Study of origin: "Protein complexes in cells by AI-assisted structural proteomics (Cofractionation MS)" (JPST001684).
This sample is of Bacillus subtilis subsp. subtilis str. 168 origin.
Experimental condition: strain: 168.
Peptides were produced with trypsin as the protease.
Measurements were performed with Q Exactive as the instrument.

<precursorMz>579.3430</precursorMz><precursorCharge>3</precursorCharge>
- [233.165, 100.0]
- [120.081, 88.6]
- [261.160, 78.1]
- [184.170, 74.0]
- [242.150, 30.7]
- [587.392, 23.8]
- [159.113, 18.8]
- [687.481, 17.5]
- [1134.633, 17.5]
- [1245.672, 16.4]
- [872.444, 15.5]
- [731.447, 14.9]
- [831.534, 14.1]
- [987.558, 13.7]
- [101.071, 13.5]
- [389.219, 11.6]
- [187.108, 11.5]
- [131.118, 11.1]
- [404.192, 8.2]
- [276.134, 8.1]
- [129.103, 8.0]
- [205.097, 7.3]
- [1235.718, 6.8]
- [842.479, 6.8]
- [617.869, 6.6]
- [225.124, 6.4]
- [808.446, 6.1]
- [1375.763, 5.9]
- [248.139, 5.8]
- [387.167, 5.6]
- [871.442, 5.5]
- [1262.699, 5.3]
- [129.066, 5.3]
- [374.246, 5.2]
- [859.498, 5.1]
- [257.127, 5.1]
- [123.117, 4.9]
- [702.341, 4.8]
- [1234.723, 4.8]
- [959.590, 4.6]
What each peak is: no ion series assigned
Potential peptides: unknown
Observed mass: 1735.007 Da